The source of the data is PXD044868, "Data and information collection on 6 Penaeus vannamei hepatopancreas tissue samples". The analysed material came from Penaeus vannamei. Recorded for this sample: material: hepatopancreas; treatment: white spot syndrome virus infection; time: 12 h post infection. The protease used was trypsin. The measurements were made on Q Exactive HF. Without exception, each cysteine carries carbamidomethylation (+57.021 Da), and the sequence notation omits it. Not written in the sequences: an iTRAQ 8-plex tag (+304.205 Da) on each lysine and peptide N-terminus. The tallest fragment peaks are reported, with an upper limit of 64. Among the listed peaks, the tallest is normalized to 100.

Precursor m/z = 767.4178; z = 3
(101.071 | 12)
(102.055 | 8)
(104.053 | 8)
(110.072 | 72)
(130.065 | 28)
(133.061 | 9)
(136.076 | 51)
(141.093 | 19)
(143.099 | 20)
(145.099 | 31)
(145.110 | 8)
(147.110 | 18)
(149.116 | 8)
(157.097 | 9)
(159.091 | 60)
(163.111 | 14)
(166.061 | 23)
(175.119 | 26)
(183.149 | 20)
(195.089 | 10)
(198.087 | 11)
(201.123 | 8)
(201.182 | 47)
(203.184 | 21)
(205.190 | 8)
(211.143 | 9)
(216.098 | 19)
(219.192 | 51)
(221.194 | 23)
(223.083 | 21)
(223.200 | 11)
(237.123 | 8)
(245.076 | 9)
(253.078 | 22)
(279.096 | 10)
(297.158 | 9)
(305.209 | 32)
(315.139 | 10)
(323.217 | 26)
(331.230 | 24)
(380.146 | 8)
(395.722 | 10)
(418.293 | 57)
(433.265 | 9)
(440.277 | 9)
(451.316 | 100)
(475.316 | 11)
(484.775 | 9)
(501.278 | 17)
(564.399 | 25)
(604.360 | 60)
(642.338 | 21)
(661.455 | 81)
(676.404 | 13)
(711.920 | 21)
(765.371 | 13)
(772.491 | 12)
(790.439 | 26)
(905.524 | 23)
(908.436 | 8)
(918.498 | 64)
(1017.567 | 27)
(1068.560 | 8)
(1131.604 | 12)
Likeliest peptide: LGEWQVNTYDEPLK (prob. 0.99)
Mods: only the fixed ones | Theoretical neutral mass: 2299.2310 Da | Precursor error: +0.3 ppm | Intensity explained: 54% | Bonds covered: 11 of 13 | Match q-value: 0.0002 | Source protein: Masquerade-like protein (C7M84_000416, A0A3R7N9H7) | Residues: 635-648 | Residues whose order the peaks leave open: T8-Y9, D10-E11
Fragment assignments:
451.316  y1
564.399  y2
661.455  y3
331.230  y3++
905.524  y5
642.338  y8++
418.293  b1
475.316  b2
604.360  b3
790.439  b4
918.498  b5
1017.567  b6
1131.604  b7
772.491  y4-H2O
183.149  int(PL-CO)
198.087  int(NT-H2O)
211.143  int(PL)
216.098  int(NT)
245.076  int(DE)
279.096  int(YD)
380.146  int(TYD)
101.071  imm(Q)
102.055  imm(E)
136.076  imm(Y)
159.091  imm(W)
305.209  tag ion